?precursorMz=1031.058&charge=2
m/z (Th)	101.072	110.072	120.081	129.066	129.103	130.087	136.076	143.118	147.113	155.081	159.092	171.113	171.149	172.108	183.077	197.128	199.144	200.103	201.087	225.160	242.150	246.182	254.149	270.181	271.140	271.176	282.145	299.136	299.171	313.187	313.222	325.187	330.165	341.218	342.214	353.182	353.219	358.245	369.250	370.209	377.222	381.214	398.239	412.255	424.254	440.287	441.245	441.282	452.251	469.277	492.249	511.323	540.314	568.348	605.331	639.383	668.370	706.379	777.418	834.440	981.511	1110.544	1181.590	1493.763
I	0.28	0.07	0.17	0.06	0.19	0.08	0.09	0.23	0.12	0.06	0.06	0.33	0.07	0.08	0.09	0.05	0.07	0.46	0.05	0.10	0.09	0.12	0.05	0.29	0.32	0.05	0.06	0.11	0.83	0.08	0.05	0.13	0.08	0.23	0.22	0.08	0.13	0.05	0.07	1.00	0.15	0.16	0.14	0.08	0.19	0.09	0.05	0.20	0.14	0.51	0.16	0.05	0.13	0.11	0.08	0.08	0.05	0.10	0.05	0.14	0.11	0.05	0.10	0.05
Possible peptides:
#1 VAQAVVAQLAEFGATLDMVK	0.99
Mods: none | Explained intensity: 82% | Backbone bonds with an ion: 17 of 19 | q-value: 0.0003 | Observed mass: 2060.101 Da | Order not fixed by the main ion series: V1-A2, Q8-L9
Explained peaks: Q immonium = 101.072, F immonium = 120.081, int(GA) = 129.066, y(1)-H2O = 129.103, y(1)-NH3 = 130.087, a(2) = 143.118, y(1) = 147.113, b(2) = 171.113, int(VV-CO) = 171.149, int(AQ-CO) = 172.108, int(AE-H2O) = 183.077, int(VV) = 199.144, int(AQ) = 200.103, int(AE) = 201.087, int(QL) = 242.150, y(2) = 246.182, int(AVV) = 270.181, int(AQA) = 271.140, a(3) = 271.176, b(3)-NH3 = 282.145, b(3) = 299.171, int(AQL) = 313.187, int(TLD) = 330.165, int(AVVA) = 341.218, a(4) = 342.214, b(4)-NH3 = 353.182, b(4) = 370.209, y(3) = 377.222, int(QAVV) = 398.239, int(VAQL) = 412.255, a(5) = 441.282, b(5)-NH3 = 452.251, b(5) = 469.277, y(4) = 492.249, b(6) = 568.348, y(5) = 605.331, b(7) = 639.383, y(6) = 706.379, y(7) = 777.418, y(8) = 834.440, y(9) = 981.511, y(10) = 1110.544, y(11) = 1181.590, y(14) = 1493.763

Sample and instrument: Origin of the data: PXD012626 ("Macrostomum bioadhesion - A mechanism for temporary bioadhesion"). Species of origin: Macrostomum lignano. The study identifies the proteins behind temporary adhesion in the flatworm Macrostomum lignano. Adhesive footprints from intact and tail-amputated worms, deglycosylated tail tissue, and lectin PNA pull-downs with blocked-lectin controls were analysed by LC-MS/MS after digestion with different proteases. The sample: strain: DV1. The protein sample was treated with trypsin for digestion. Fragmentation was carried out by HCD, with Q Exactive as the instrument.